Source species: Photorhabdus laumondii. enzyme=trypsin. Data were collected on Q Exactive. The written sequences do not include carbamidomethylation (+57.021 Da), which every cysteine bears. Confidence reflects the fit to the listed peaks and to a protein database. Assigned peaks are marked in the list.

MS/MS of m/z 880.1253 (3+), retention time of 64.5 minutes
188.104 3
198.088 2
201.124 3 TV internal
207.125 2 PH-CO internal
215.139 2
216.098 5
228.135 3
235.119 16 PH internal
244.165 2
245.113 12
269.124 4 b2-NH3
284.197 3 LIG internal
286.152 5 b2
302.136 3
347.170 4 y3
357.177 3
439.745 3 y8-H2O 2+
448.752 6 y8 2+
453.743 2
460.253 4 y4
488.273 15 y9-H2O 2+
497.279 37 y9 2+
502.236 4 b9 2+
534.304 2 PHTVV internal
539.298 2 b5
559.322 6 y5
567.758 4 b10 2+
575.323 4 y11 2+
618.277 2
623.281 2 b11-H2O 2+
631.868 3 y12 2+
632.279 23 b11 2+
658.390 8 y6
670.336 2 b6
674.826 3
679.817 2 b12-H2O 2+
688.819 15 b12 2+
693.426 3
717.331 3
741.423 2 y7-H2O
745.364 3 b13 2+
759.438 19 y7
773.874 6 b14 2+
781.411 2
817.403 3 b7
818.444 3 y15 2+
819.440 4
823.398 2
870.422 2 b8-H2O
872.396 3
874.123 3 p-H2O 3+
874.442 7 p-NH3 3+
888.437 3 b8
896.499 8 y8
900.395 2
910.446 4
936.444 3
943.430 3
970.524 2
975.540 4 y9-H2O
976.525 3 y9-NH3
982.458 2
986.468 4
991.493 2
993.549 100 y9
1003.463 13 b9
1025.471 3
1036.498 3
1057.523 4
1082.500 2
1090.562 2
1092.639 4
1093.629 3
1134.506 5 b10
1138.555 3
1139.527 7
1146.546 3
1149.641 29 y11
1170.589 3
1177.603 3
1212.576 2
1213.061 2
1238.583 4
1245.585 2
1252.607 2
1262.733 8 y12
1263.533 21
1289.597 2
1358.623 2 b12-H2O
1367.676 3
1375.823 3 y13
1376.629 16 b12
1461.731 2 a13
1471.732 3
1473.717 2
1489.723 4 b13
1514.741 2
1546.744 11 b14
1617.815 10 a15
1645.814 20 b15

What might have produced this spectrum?
ERPGVMFADMELIGVPHTVVIGDR
Posterior probability: 99%